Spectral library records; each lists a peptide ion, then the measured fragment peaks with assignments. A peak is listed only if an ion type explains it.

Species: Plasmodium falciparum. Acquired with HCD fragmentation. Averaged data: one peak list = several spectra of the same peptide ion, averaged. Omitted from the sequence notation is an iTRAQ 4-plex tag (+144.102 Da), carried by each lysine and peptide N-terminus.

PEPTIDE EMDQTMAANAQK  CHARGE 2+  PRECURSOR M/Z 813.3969
{145.107, 9} [tag ion]
{246.157, 5} [a1]
{274.151, 6} [b1]
{291.214, 28} [y1]
{401.264, 10} [y2-H2O]
{402.246, 20} [y2-NH3]
{405.192, 9} [b2]
{419.274, 6} [y2]
{490.310, 21} [y3]
{502.209, 4} [b3-H2O]
{520.219, 100} [b3]
{587.327, 4} [y4-NH3]
{604.353, 30} [y4]
{648.278, 26} [b4]
{658.367, 3} [y5-NH3]
{675.391, 28} [y5]
{721.329, 2} [a5]
{729.401, 2} [y6-NH3]
{731.315, 16} [b5-H2O]
{746.427, 23} [y6]
{749.324, 11} [b5]
{804.390, 11} [parent-H2O++]
{804.885, 16} [parent-NH3++]
{860.438, 1} [y7-NH3]
{862.358, 3} [b6-H2O]
{877.468, 18} [y7]
{880.364, 10} [b6]
{951.401, 9} [b7]
{961.486, 1} [y8-NH3]
{978.515, 10} [y8]
{1022.437, 3} [b8]
{1089.546, 2} [y9-NH3]
{1106.572, 5} [y9]
Confidence: very high